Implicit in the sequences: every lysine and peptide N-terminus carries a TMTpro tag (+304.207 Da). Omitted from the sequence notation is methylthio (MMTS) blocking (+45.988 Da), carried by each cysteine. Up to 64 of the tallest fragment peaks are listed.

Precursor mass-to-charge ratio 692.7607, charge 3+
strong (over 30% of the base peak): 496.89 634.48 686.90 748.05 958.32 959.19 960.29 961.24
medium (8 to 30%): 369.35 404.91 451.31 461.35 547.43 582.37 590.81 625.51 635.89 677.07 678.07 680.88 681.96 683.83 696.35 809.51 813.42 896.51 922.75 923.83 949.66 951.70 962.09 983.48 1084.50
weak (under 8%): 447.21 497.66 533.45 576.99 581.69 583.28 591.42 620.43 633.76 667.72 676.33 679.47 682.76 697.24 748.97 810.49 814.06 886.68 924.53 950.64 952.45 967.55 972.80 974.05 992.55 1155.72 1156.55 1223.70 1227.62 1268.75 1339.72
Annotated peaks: b1++ 369.35, b2++ 404.91, y1 451.31, b3++ 461.35, b4++ 496.89, b5++ 547.43, y2 582.37, y2 isotope 583.28, b6++ 590.81, b7-H2O++ 625.51, b7++ 634.48, b8-H2O++ 681.96, precursor-H2O+++ 686.90, y3 696.35, y3 isotope 697.24, b9++ 748.05, y4 809.51, y4 isotope 810.49, b10++ 813.42, y5 896.51, y6 983.48, b4 992.55, y7 1084.50, y8 1155.72, y8 isotope 1156.55, y9 1268.75, y10 1339.72
ID: KALATSSINMK [confident]
Calculated mass: 2075.2594 Da
Precursor mass error: +0.4 ppm
Bonds covered: 10 of 10
From protein: EH domain-binding protein 1 (EHBP1, Q8NDI1)
Species: Homo sapiens
Precursor neutral mass: 2075.260 Da

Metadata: The sample derives from Homo sapiens. The study used BioID proximity labelling to identify proteins near the receptor tyrosine kinase ALK in neuroblastoma cells. Cells expressing inducible ALK-BirA* fusions were stimulated with ALKAL ligands with or without the ALK inhibitor lorlatinib. Biotinylated proteins were pulled down and quantified by TMT multiplexing. Protein digestion was performed with trypsin. For these measurements the instrument was Orbitrap Fusion Lumos and fragmentation was done by CID. Expect fragment mass errors of up to 0.5 m/z.